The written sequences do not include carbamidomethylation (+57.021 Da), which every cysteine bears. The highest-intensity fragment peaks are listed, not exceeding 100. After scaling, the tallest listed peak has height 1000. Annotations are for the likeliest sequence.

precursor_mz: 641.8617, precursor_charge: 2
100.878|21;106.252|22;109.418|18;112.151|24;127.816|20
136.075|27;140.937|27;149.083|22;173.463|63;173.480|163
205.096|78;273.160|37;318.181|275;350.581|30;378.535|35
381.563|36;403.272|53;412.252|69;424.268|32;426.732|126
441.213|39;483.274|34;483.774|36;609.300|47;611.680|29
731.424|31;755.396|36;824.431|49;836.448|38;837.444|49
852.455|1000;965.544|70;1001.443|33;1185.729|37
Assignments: 852.455 = y8+; 318.181 = b3+; 426.732 = y8++; 205.096 = b2+; 965.544 = y9+; 412.252 = y4+; 609.300 = internal-PSQQPA; 483.774 = y9++ isotope; 755.396 = y7+; 483.274 = y9++
Rank 1: FGLLPSQQPAPK, 90%
Modifications: none
Chemical formula: C60H95N15O16
Monoisotopic mass: 1281.7081 Da
Matched intensity: 66%
Protein: H/ACA ribonucleoprotein complex subunit NOP10 (nop10, B6JW00)
Residues whose order the peaks leave open: F1-G2, S6-Q8, P9-K12

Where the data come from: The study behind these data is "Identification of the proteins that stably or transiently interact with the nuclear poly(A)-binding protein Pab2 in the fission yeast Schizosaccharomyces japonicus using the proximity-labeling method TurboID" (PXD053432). The analysed material came from Schizosaccharomyces japonicus. Sample details: material: vegetative cells; genotype: Pab2-TurboID fusion; treatment: bait: Pab2-TurboID proximity labeling; extract: streptavidin enrichment of biotinylated proteins. Peptides were generated by digestion with trypsin. Fragment spectra were generated by HCD and measured on Orbitrap Fusion.